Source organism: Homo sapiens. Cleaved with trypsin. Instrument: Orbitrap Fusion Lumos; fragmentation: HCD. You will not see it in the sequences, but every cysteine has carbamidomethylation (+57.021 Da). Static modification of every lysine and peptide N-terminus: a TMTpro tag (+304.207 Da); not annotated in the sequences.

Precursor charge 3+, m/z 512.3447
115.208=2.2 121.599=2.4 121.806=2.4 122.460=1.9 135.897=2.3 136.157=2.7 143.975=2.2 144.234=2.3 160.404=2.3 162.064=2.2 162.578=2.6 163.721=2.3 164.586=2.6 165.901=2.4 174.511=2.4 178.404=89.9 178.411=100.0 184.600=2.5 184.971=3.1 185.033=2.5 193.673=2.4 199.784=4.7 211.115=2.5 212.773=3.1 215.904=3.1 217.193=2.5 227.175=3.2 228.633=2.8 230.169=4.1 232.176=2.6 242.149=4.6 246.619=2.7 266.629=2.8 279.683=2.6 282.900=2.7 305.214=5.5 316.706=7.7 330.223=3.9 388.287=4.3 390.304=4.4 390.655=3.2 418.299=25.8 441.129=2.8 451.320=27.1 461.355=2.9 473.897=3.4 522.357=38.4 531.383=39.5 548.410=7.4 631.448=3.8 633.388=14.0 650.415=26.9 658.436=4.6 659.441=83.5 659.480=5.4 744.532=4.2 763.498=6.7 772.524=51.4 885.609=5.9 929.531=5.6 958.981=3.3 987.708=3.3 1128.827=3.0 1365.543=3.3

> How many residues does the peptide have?
Residues: 8.

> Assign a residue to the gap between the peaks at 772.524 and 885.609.
The residue mass of leucine or isoleucine (L/I) is 113.084, which matches the gap of 113.085.

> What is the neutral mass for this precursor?
1534.012 Da [(m/z − 1.00728) × 3].

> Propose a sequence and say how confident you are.
LLQLLQAK
ID confidence: firm, 99%

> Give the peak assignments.
227.175 [internal LL]; 242.149 [internal LQ]; 305.214 [cleaved tag]; 390.304 [a1]; 418.299 [b1]; 451.320 [y1]; 522.357 [y2]; 531.383 [b2]; 631.448 [a3]; 633.388 [y3-NH3]; 650.415 [y3]; 659.441 [b3]; 744.532 [a4]; 763.498 [y4]; 772.524 [b4]; 885.609 [b5]

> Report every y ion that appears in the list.
y1, y2, y3 and y4.

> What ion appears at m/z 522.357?
It is y2 at m/z 522.357: the last 2 residues (AK), charge 1+.

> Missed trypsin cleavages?
No, none.

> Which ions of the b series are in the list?
b1, b2, b3, b4 and b5.